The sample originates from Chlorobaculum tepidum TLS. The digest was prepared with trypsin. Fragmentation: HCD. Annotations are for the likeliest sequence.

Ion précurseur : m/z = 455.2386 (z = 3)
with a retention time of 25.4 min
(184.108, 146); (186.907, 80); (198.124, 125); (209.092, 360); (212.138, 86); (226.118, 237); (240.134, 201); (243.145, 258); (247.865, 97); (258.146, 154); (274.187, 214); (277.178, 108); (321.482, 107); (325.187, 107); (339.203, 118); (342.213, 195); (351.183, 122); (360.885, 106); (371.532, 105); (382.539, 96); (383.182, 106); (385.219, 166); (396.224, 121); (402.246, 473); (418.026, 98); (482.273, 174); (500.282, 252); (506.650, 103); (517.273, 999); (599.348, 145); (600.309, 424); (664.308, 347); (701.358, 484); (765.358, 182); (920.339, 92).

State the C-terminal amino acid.
Residue: arginine (R).

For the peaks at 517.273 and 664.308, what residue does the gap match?
The spacing comes out at 147.035. That corresponds to methionine (M) with oxidation, residue mass 147.035.

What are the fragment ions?
274.187 = y2, 402.246 = y3, 517.273 = y4, 664.308 = y5, 765.358 = y6, 383.182 = y6++, 243.145 = b2, 342.213 = b3, 500.282 = b5, 599.348 = b6, 385.219 = y3-NH3, 600.309 = y5-CH4SO, 701.358 = y6-CH4SO, 351.183 = y6-CH4SO++, 226.118 = b2-NH3, 325.187 = b3-NH3, 482.273 = b5-H2O, 240.134 = int(VGT-H2O), 258.146 = int(VGT)

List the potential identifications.
NKVGTVTM[+15.9949]DQVR
Assignment confidence: 99%
Could also be: none close

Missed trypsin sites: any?
1 altogether: after K2.

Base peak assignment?
The signal at m/z 517.273 corresponds to y4, namely the last 4 residues (DQVR), charge 1+.

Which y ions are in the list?
y2, y3, y4, y5 and y6.